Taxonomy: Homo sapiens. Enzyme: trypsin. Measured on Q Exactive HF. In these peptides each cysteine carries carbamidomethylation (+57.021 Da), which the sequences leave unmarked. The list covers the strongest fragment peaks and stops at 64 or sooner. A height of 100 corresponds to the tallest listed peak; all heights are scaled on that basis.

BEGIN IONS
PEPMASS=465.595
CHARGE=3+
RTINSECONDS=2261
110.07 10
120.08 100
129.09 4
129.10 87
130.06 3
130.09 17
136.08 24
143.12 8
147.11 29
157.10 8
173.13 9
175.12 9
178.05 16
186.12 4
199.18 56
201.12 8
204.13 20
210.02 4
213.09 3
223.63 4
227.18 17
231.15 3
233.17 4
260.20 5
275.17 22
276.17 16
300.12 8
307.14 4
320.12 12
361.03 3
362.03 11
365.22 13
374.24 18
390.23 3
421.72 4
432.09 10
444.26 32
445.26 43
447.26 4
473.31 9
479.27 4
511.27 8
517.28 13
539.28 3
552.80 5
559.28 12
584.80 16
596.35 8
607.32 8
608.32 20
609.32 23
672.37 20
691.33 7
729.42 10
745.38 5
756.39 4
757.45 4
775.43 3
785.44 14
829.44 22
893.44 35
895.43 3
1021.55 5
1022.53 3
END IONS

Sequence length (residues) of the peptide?
A total of 13 residues.

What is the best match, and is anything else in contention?
LLFKGSEM[Oxidation]VVAGK (99%)

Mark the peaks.
120.08 imm F, 129.10 y1-H2O, 130.09 y1-NH3, 147.11 y1, 186.12 y2-H2O, 199.18 a2, 204.13 y2, 227.18 b2, 275.17 y3, 374.24 b3, 473.31 y5, 511.27 b9 2+, 584.80 y11 2+, 775.43 b7, 829.44 y9-CH4SO, 893.44 y9

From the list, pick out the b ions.
b2, b3, b7 and b9.

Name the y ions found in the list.
y1, y2, y3, y5, y9 and y11.